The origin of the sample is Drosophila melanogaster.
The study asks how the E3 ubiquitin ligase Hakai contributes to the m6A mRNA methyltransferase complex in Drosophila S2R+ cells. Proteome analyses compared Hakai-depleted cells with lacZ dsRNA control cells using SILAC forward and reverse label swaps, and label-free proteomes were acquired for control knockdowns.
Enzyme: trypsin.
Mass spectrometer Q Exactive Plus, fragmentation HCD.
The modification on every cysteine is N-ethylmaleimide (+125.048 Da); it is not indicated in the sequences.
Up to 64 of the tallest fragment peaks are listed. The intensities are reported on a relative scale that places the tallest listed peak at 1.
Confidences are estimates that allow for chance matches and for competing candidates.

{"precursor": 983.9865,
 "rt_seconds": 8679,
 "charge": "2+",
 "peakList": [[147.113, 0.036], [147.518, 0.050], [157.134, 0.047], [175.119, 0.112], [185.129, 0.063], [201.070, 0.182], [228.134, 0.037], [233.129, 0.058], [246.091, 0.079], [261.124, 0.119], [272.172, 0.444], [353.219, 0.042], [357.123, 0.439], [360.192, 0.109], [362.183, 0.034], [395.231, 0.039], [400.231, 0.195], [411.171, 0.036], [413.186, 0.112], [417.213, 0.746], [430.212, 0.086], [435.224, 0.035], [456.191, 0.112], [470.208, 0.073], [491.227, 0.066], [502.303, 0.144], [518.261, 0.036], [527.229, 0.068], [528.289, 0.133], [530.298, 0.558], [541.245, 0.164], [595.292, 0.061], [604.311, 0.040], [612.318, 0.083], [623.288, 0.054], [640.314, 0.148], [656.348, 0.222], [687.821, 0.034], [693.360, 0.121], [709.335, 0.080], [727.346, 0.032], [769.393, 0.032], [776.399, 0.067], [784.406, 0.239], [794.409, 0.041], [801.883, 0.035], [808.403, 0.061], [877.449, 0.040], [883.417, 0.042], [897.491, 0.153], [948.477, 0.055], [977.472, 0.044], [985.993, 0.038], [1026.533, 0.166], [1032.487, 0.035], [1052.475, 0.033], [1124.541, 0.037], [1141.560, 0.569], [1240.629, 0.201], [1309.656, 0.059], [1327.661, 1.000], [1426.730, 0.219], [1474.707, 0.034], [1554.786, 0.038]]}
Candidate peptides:
#1 ALCQVSVDELQQQQPR	0.99
PTMs: only the fixed ones
Error: +0.3 ppm
Bonds covered: 15 of 15
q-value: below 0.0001
Protein: LD29171p (Sec71, Q9VJW1)
Residues: 1007-1022
Species: Drosophila melanogaster
Observed mass: 1965.958 Da
Order not shown by the fragments: none
Annotated peaks: 157.134 a2 | 175.119 y1 | 185.129 b2 | 228.134 QV internal | 272.172 y2 | 357.123 CQ internal | 400.231 y3 | 413.186 b3 | 456.191 CQV internal | 470.208 LCQ internal | 528.289 y4 | 541.245 b4 | 612.318 a5 | 623.288 b5-NH3 | 640.314 b5 | 656.348 y5 | 709.335 b6-H2O | 727.346 b6 | 784.406 y6 | 808.403 b7-H2O | 883.417 y14-NH3^2+ | 897.491 y7 | 948.477 y15^2+ | 1026.533 y8 | 1052.475 b9-H2O | 1124.541 y9-NH3 | 1141.560 y9 | 1240.629 y10 | 1309.656 y11-H2O | 1327.661 y11 | 1426.730 y12 | 1554.786 y13